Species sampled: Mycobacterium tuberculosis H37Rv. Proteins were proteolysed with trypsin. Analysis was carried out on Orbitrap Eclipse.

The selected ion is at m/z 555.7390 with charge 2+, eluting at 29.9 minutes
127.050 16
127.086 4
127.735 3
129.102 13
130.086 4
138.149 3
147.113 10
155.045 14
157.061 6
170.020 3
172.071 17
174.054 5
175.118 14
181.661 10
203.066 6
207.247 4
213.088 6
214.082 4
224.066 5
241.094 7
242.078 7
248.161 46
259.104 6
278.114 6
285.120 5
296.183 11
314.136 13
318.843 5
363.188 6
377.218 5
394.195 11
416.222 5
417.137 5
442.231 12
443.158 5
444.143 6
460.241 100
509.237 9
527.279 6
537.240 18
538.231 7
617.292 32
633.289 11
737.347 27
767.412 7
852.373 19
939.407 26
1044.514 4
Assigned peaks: {"y1 +K": 147.113, "y2 +T": 248.161, "y3 +D": 363.188, "y4 +P": 460.241, "y6 +SW[+3.9949]": 737.347, "y7 +D": 852.373, "y8 +S": 939.407, "b2 +GN": 172.071, "b3 +S": 259.104, "y1-H2O": 129.102, "y1-NH3": 130.086, "y4-H2O": 442.231, "y5-NH3": 633.289, "b2-NH3": 155.045, "b3-H2O": 241.094, "b3-NH3": 242.078, "int. SD": 203.066, "int. PD": 213.088, "int. SW[+3.9949]": 278.114, "int. PDT": 314.136}
ID: GNSDSW[+3.9949]PDTK (highly likely)
Modifications: oxidation to kynurenine on W6
Formula: C45H67N13O20
Calculated mass: 1109.4625 Da
Precursor error: +0.8 ppm
Bonds covered: 7 of 9
From protein: Probable beta-ketoacyl CoA thiolase FadA3 (fadA3, O53422)
Taxon: Mycobacterium tuberculosis
Neutral mass: 1109.463 Da
Order not fixed by the main ion series: G1-N2, S5-W6